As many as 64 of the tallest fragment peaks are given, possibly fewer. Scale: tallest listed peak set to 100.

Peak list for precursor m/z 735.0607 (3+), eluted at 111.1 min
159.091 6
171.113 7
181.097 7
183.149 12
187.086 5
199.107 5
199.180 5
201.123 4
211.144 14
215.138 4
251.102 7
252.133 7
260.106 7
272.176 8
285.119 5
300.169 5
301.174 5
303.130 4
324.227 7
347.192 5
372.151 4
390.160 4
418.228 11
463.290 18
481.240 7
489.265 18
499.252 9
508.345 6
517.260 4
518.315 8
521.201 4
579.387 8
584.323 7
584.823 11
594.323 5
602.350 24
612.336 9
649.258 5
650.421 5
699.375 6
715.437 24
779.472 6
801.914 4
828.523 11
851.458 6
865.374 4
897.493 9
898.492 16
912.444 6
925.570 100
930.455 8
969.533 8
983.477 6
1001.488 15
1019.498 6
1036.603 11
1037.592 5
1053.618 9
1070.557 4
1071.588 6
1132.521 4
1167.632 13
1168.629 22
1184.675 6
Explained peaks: [(347.192, "y3 +AEK"), (418.228, "y4 +A"), (489.265, "y5 +A"), (602.350, "y6 +L"), (715.437, "y7 +I"), (828.523, "y8 +L"), (925.570, "y9 +P"), (463.290, "y9²⁺"), (1053.618, "y10 +Q"), (1184.675, "y11 +M"), (303.130, "b4"), (517.260, "b6 +LT"), (1019.498, "b12"), (1036.603, "y10-NH3"), (518.315, "y10-H2O²⁺"), (1167.632, "y11-NH3"), (584.323, "y11-NH3²⁺"), (285.119, "b4-H2O"), (499.252, "b6-H2O"), (612.336, "b7-H2O"), (699.375, "b8-H2O"), (930.455, "b11-H2O"), (1001.488, "b12-H2O"), (1132.521, "b13-H2O"), (183.149, "internal-PL-CO"), (201.123, "internal-SL"), (211.144, "internal-PL"), (215.138, "internal-LT"), (260.106, "internal-MQ"), (324.227, "internal-PLI"), (508.345, "internal-PLILA"), (579.387, "internal-PLILAA")]
Assignment: ASGSLTISGSSAMQPLILAAAEK
P(correct): 99%
PTMs: none | Formula: C94H163N25O33S | Theoretical neutral mass: 2202.1566 Da | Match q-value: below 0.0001 | Protein: Phosphate-binding protein (BATR1942_10810, A0ABM5LZ73) | Location: 42-64

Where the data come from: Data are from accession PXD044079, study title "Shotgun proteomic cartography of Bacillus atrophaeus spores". The sample was taken from Bacillus atrophaeus ATCC 9372. enzyme=trypsin. The peptides were measured on Q Exactive HF.